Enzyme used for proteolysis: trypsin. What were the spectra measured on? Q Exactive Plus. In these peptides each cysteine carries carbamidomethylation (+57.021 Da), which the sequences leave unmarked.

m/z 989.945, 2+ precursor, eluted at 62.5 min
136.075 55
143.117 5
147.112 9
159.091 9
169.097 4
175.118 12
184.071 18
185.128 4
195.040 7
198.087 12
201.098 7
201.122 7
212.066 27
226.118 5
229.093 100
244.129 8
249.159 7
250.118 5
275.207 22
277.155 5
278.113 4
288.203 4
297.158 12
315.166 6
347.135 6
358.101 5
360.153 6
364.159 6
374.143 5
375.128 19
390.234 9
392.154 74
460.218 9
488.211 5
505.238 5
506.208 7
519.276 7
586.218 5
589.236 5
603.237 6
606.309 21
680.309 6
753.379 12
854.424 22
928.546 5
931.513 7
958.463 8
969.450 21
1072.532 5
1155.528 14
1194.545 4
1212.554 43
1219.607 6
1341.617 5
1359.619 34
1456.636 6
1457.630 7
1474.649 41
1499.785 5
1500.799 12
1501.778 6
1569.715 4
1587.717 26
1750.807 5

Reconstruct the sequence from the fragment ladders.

The precursor sits at m/z 989.945 with charge 2+, so the neutral mass is 1977.875 Da.

The y ladder begins at 19.018 (water plus a proton) and is read from the C-terminus:
y1 147.112: +128.094 = K
y2 275.207: +128.095 = K
y3 390.234: +115.027 = D
y4 519.276: +129.042 = E
y5 606.309: +87.033 = S
y6 753.379: +147.070 = F
y7 854.424: +101.045 = T
y8 969.450: +115.026 = D
y9 1155.528: +186.078 = W
y10 1212.554: +57.026 = G
y11 1359.619: +147.065 = F
y12 1474.649: +115.030 = D
y13 1587.717: +113.068 = L/I
Delta mass, final y ion to intact peptide (MH+): 391.17 = residues left unassigned

The b-ion series, read from the N-terminus, with a start of 1.007 (one proton):
b2 229.093: +228.086 = possibly M + P, or N + N
b3 392.154: +163.061 = Y
b4 505.238: +113.084 = L/I

Putting the steps together: {228.086}YLDFGWDTFSEDKK. This is not a full sequence. I and L are not distinguished.

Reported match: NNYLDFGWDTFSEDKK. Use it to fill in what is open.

Gap 228.086 -> NN (228.086)
Whole peptide: calculated 1977.874 Da, measured 1977.875.

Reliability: high, 99%
Peak assignments: 147.112 y_1; 275.207 y_2; 390.234 y_3; 519.276 y_4; 606.309 y_5; 753.379 y_6; 854.424 y_7; 969.450 y_8; 1155.528 y_9; 1212.554 y_10; 1359.619 y_11; 680.309 y_11^2+; 1474.649 y_12; 1587.717 y_13; 1750.807 y_14; 229.093 b_2; 392.154 b_3; 505.238 b_4; 1194.545 y_10-18; 1341.617 y_11-18; 1456.636 y_12-18; 1457.630 y_12-17; 1569.715 y_13-18; 212.066 b_2-17; 374.143 b_3-18; 375.128 b_3-17; 488.211 b_4-17; 603.237 b_5-17; 201.098 a_2; 364.159 a_3; 244.129 internal DK; 249.159 internal YL-28; 250.118 internal NY-28; 277.155 internal YL; 278.113 internal NY; 136.075 Y immonium; 159.091 W immonium